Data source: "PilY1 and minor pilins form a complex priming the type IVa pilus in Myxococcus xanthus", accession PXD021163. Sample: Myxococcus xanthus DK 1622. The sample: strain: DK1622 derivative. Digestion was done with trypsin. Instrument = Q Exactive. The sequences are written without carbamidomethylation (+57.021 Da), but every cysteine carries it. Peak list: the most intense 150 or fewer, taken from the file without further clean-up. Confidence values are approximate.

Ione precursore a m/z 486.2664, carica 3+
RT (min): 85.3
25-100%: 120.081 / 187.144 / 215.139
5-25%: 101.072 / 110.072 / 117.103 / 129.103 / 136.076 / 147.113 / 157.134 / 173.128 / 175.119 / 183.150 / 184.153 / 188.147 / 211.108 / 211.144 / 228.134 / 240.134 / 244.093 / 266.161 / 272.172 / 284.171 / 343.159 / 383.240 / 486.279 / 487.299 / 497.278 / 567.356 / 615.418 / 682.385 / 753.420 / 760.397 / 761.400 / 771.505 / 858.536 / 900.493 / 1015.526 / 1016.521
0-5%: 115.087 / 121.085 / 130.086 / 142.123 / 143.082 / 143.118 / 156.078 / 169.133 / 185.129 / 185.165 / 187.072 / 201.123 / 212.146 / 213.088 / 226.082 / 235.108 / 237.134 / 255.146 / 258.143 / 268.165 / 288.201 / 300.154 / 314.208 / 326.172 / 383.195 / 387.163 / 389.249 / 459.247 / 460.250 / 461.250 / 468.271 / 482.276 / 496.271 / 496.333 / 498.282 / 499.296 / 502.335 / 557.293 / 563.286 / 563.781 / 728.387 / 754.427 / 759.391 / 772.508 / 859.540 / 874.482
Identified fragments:
147.113  y1 +K
284.171  y2 +H
383.240  y3 +V
496.333  y4 +L
567.356  y5 +A
682.385  y6 +D
753.420  y7 +A
900.493  y8 +F
1015.526  y9 +D
215.139  b2 +TL
314.208  b3 +V
557.293  b5 +QD
129.103  y1-18
130.086  y1-17
266.161  y2-18
563.286  y10-18(2+)
187.144  a2
157.134  int AL-28
185.129  int AL
187.072  int AD
228.134  int VQ
237.134  int VH
244.093  int QD
300.154  int DAL
343.159  int VQD
101.072  immonium Q
110.072  immonium H
120.081  immonium F
121.085  immonium F iso1
188.147  a2 iso1
754.427  y7 iso1
1016.521  y9 iso1
Peptide: TLVQDFADALVHK
Chance of being right: 99%
Other contenders: n/a
Molecular formula: C66H105N17O20 | Share of listed intensity explained: 61% | Bond coverage: 11 of 12 | Source protein: DNA polymerase III subunit gamma/tau (dnaX, Q1DAZ7) | Position in protein: 247-259 | Measured neutral mass: 1455.777 Da